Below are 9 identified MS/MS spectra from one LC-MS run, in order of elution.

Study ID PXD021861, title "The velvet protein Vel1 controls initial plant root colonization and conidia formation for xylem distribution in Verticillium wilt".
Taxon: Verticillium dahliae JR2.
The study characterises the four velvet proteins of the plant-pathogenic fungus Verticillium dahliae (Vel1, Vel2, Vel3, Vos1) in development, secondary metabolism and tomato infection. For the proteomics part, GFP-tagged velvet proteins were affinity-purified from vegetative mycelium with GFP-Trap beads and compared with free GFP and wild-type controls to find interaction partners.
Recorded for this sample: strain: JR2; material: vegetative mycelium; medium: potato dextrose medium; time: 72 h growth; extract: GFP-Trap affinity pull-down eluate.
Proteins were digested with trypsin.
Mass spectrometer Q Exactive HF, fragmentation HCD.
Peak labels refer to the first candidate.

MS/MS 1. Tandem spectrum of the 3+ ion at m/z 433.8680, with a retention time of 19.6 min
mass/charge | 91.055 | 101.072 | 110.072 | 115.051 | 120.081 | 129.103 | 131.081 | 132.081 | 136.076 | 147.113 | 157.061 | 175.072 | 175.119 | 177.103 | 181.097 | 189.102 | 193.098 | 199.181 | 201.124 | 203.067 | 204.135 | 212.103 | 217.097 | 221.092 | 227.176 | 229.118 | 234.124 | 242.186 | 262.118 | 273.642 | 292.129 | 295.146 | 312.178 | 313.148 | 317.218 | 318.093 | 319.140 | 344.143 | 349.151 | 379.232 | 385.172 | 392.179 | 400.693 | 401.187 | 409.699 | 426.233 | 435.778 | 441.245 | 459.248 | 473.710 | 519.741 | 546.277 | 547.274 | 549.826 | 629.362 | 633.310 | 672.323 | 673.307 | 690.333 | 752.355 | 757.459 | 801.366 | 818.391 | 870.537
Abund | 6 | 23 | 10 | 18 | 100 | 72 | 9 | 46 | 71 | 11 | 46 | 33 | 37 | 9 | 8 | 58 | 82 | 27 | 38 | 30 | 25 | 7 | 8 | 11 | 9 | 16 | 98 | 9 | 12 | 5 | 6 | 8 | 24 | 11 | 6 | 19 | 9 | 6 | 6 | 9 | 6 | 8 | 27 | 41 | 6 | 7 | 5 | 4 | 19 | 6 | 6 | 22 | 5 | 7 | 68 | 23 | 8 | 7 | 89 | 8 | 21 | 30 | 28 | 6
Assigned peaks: imm(F) at 120.081, a(2) at 234.124, y(6) at 690.333, int. GY-28 at 193.098, imm(Y) at 136.076, int. SS-18 at 157.061, y(7)-17(2+) at 401.187, y(1) at 175.119, int. SS at 175.072, y(7)-17 at 801.366, y(7) at 818.391, y(7)-18(2+) at 400.693, y(2) at 312.178, imm(Q) at 101.072, y(5) at 633.310, y(4) at 546.277, y(3) at 459.248, b(1) at 115.051, b(2) at 262.118, int. GY at 221.092, imm(H) at 110.072, b(3) at 319.140, y(6)-18 at 672.323, y(6)-17 at 673.307, y(9)(2+) at 519.741, int. GYQ at 349.151, y(7)(2+) at 409.699, int. YQ at 292.129, y(4)(2+) at 273.642
Proposed peptide: [Carbamidomethyl]-GFGYQGSSFHR 0.85
Mods: carbamidomethylation on the N-terminus
Mass error: +2.3 ppm
Protein match: Peptidyl-prolyl cis-trans isomerase (BJF96_g9547, A0A2J8BQY5)

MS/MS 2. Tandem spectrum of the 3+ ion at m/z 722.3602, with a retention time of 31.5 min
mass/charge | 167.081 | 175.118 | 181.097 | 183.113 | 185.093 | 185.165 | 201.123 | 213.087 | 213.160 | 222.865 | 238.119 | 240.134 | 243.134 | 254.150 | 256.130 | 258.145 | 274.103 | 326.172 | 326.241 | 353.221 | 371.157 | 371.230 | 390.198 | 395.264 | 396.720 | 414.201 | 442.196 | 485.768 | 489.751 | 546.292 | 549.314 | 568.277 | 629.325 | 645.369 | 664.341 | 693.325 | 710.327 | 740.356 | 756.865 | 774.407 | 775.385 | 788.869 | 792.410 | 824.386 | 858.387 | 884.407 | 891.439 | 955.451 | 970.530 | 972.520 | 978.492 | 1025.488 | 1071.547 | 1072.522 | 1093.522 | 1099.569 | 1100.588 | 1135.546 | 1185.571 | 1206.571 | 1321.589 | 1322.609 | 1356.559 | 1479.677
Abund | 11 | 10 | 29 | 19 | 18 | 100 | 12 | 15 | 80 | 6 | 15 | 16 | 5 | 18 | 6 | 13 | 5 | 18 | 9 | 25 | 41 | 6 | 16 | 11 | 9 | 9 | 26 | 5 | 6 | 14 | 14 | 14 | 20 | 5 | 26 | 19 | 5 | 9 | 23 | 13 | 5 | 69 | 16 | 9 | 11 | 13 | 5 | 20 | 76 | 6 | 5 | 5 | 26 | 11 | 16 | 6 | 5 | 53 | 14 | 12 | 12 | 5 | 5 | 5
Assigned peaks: y(5) at 664.341, y(9) at 1093.522, b(10) at 1185.571, y(4) at 549.314, a(2) at 201.123, b(7) at 858.387, y(1) at 175.118, y(6)(2+) at 396.720, y(8)(2+) at 489.751, y(17)(2+) at 1025.488, y(8) at 978.492
Proposed peptide: LDQTERDIVDGEKDFQVR picked at isotope +2 0.90
Mods: none
Protein match: acylphosphatase (BJF96_g7821, A0AA44WCA7)

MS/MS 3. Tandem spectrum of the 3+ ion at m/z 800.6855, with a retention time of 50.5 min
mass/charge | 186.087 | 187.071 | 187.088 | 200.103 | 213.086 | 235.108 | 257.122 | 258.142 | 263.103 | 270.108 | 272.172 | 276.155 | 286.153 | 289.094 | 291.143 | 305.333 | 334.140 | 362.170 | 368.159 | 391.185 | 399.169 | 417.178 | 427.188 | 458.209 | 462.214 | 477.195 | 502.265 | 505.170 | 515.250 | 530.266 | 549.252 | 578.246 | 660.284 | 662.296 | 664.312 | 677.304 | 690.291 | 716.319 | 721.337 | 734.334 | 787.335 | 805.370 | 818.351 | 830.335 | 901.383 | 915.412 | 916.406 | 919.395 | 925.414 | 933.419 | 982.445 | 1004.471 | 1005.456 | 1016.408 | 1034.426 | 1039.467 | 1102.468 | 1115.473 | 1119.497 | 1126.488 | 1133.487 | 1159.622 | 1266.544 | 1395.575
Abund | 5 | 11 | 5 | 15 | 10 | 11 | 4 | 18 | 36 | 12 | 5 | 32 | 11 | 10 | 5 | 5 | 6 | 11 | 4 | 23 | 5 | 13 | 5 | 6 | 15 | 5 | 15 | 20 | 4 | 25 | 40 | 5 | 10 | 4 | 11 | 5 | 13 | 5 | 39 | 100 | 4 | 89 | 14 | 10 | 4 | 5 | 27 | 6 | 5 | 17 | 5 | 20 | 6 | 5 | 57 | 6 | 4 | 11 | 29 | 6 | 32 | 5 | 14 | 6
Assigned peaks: y(7) at 734.334, y(8) at 805.370, b(9) at 1034.426, y(5) at 549.252, int. FD at 263.103, y(2) at 276.155, b(10) at 1133.487, y(11) at 1119.497, y(9)-17 at 916.406, b(5) at 530.266, y(3) at 391.185, y(10) at 1004.471, int. C[Carbamidomethyl]QTD at 505.170, y(2)-18 at 258.142, y(9) at 933.419, y(4) at 462.214, a(5) at 502.265, int. AQ at 200.103, y(12) at 1266.544, b(7) at 818.351, b(4) at 417.178, b(6) at 690.291, int. GPD at 270.108, int. DVF at 362.170, int. FD-28 at 235.108, int. DA at 187.071, b(10)-18 at 1115.473, int. PD at 213.086, y(6)-17 at 660.284, int. C[Carbamidomethyl]Q at 289.094, b(8) at 919.395, int. FDA at 334.140, y(9)-18(2+) at 458.209, b(12) at 1395.575, y(21)(2+) at 1126.488, int. GQ at 186.087, b(9)-18 at 1016.408, b(2)-18 at 187.088, y(6) at 677.304, b(4)-18 at 399.169, y(9)-18 at 915.412, int. DVFD at 477.195, y(7)-18 at 716.319, int. QAG at 257.122, y(11)-17 at 1102.468, a(6) at 662.296, b(8)-18 at 901.383
Proposed peptide: FGPDLC[Carbamidomethyl]QTDVFDAQAGQSADEK picked at isotope +1 0.99
Mods: carbamidomethylation on C6
Protein match: PCI domain-containing protein (BJF96_g5360, A0A2J8D104)

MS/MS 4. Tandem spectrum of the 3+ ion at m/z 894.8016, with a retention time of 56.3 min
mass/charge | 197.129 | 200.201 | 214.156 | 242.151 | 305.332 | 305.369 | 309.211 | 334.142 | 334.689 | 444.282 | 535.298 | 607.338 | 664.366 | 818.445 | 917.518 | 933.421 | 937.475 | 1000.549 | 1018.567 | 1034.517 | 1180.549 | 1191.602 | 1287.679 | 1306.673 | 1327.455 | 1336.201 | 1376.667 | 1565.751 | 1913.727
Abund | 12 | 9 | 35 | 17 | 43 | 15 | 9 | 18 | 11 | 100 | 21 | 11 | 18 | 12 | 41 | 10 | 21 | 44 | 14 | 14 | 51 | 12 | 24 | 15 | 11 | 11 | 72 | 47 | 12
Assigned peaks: y(4) at 444.282, y(12) at 1376.667, y(10) at 1180.549, b(10)-18 at 1000.549, b(9) at 917.518, b(12)-18 at 1287.679, b(5) at 535.298, y(8) at 937.475, y(6) at 664.366, b(10) at 1018.567, int. PV at 197.129, b(8) at 818.445, y(5) at 607.338
Proposed peptide: LAVNHPSVVTWTPVNESWGYPSLK picked at isotope +1 0.90
Mods: none

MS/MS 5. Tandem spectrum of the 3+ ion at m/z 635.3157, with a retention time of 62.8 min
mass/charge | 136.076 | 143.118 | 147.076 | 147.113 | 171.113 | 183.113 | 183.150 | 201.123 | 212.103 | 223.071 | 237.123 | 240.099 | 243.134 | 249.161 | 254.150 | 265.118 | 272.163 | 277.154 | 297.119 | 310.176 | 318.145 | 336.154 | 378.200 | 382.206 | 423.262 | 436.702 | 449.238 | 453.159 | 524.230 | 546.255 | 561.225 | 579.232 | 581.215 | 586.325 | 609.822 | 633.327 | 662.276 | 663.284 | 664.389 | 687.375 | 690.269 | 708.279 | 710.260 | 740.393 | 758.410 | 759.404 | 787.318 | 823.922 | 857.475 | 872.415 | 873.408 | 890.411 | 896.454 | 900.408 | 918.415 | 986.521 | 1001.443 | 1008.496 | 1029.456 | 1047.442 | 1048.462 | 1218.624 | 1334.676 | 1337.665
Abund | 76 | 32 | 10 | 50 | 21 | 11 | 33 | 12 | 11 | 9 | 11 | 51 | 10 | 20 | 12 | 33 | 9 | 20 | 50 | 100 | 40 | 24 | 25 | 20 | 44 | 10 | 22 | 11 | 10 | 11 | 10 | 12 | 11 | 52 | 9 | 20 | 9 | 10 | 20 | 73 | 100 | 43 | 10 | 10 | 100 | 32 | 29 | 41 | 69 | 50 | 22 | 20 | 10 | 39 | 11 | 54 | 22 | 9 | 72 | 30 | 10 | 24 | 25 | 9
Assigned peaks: y(2) at 310.176, y(6) at 758.410, b(6)-18 at 690.269, imm(Y) at 136.076, y(5) at 687.375, b(9)-18 at 1029.456, y(7) at 857.475, y(8) at 986.521, y(4) at 586.325, b(2)-18 at 240.099, b(3)-18 at 297.119, y(1) at 147.113, y(3) at 423.262, b(6) at 708.279, y(14)(2+) at 823.922, int. ATY-18 at 318.145, b(8)-18 at 900.408, int. LE[Cation:Na] at 265.118, int. GL-28 at 143.118, b(7)-18 at 787.318, int. TYL at 378.200, int. ATY at 336.154, int. ATYL at 449.238, int. GL at 171.113, int. YL at 277.154, int. YL-28 at 249.161, int. VAT-18 at 254.150, b(5) at 579.232, b(8) at 918.415, int. LE[Cation:Na]-28 at 237.123, int. IE at 243.134, b(5)-18 at 561.225, y(2)-17(2+) at 147.076, y(6)-18 at 740.393, int. VAT at 272.163
Proposed peptide: EQGLEEPIEVATYLYK with a sodium ion in place of a proton (+21.982 Da); the site is not settled 0.90
Protein match: Pyruvate decarboxylase (BJF96_g10023, A0A2J8D0J1)

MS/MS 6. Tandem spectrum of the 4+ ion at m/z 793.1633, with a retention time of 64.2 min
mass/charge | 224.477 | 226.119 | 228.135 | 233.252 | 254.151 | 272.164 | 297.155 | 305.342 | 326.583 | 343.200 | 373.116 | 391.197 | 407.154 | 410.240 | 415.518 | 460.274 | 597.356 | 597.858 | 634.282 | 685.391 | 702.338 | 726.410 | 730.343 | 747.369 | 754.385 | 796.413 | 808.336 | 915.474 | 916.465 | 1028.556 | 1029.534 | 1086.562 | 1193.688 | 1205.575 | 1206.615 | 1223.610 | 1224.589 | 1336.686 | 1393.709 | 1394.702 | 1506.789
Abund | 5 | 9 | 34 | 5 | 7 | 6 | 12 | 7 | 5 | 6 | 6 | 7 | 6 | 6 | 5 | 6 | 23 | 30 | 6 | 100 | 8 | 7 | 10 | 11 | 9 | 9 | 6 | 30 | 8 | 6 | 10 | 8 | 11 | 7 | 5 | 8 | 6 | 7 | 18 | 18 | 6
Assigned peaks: y(6) at 685.391, b(2) at 228.135, y(8) at 915.474, int. PQA at 297.155, b(6) at 747.369, b(6)-17 at 730.343, y(7)-18 at 796.413, int. PQ at 226.119, b(3) at 391.197, int. NYE at 407.154, y(9) at 1028.556, b(5) at 634.282, y(4) at 460.274, y(6)(2+) at 343.200, int. PQAI at 410.240
Proposed peptide: LNYENIPSVVFSHPEVGSIGLTEPQAIEK picked at isotope +2 0.90
Mods: none

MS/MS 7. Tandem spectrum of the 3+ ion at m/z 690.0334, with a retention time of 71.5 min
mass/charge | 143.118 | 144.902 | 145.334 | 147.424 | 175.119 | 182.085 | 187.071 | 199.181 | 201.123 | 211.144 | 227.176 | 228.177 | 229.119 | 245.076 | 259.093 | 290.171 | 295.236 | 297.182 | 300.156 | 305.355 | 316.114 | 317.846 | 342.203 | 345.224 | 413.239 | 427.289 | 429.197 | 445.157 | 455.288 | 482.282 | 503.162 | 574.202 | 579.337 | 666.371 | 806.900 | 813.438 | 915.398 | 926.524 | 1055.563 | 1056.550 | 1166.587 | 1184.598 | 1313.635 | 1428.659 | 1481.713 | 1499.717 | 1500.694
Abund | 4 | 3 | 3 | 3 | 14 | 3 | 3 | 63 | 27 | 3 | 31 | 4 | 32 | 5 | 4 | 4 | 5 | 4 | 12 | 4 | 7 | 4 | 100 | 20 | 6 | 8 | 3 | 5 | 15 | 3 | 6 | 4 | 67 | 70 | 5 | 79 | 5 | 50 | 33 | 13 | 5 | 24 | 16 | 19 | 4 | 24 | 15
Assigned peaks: b(3) at 342.203, y(7) at 813.438, y(6) at 666.371, y(5) at 579.337, a(2) at 199.181, y(8) at 926.524, y(9) at 1055.563, int. LD at 229.119, b(2) at 227.176, int. LD-28 at 201.123, y(13) at 1499.717, y(10) at 1184.598, y(3) at 345.224, y(12) at 1428.659, y(11) at 1313.635, b(4) at 455.288, y(1) at 175.119, int. LAD at 300.156, a(4) at 427.289, int. ADE at 316.114, int. DLLA at 413.239, int. DEEE at 503.162, int. ADEE at 445.157, y(10)-18 at 1166.587, int. DE at 245.076, y(14)(2+) at 806.900, int. EE at 259.093, y(13)-18 at 1481.713, y(5)(2+) at 290.171, int. LADE at 429.197, y(4) at 482.282, int. AD at 187.071
Proposed peptide: ILDLLADEEELFSPHGLR picked at isotope +1 0.99
Mods: none

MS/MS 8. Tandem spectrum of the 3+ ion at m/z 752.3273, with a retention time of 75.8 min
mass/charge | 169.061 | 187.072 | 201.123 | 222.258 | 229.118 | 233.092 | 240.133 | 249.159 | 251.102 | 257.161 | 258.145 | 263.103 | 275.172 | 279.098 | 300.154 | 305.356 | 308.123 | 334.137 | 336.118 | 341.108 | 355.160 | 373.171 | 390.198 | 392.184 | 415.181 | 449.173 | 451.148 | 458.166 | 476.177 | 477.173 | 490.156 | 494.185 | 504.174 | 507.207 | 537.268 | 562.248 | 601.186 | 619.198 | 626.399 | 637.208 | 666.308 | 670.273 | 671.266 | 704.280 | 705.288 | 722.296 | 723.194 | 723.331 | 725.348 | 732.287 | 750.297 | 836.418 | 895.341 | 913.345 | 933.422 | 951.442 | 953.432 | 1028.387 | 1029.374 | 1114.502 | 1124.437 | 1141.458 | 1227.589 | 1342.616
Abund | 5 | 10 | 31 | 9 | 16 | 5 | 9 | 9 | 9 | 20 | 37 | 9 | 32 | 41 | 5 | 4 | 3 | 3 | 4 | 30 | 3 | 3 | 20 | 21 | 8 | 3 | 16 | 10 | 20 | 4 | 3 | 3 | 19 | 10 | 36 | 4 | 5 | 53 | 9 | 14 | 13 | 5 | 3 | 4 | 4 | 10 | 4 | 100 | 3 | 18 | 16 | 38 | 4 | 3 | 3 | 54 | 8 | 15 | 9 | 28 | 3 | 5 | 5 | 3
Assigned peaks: y(6) at 723.331, y(8) at 951.442, b(6)-18 at 619.198, int. YD at 279.098, y(7) at 836.418, y(2)-17 at 258.145, y(4) at 537.268, y(2) at 275.172, int. DI-28 at 201.123, b(4)-18 at 341.108, y(9) at 1114.502, int. YDI at 392.184, y(3) at 390.198, y(2)-18 at 257.161, b(5)-18 at 504.174, b(7)-18 at 732.287, b(7) at 750.297, int. N[Deamidated]GYD at 451.148, int. DI at 229.118, b(9) at 1028.387, b(6) at 637.208, y(5) at 666.308, int. DIYD at 507.207, a(7) at 722.296, b(2) at 187.072, int. YD-28 at 251.102, int. FD at 263.103, int. DLGE at 415.181, b(10) at 1141.458, y(10) at 1227.589, int. LGE at 300.154, b(2)-18 at 169.061, int. N[Deamidated]GY at 336.118, b(8)-18 at 895.341, b(8) at 913.345, y(8)-18 at 933.422, int. GEF at 334.137, y(11) at 1342.616, b(10)-17 at 1124.437, y(3)-17 at 373.171
Proposed peptide: EGN[Deamidated]GYDIYDLYDLGEFDQK 0.95
Mods: deamidation on N3
Mass error: +0.5 ppm

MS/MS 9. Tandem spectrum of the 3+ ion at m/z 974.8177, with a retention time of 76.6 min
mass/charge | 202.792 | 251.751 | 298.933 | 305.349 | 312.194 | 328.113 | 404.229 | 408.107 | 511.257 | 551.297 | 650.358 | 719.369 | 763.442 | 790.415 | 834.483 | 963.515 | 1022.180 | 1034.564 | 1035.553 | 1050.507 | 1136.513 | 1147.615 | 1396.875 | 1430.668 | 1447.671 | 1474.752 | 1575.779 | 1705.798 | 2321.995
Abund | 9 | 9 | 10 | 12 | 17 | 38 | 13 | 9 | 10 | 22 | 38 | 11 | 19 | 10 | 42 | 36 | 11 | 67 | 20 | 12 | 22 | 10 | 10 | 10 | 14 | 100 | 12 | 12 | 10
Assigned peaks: y(14) at 1474.752, y(10) at 1034.564, y(8) at 834.483, y(6) at 650.358, int. PDD at 328.113, y(9) at 963.515, y(5) at 551.297, b(11) at 1136.513, y(7) at 763.442, int. PLT at 312.194, b(14) at 1447.671, y(4) at 404.229, y(15) at 1575.779, b(7) at 719.369, b(14)-17 at 1430.668, b(8) at 790.415
Proposed peptide: AKADAVYAGC[Carbamidomethyl]EPLTPDDIAEAIVFAASR picked at isotope +1 0.90
Mods: carbamidomethylation on C10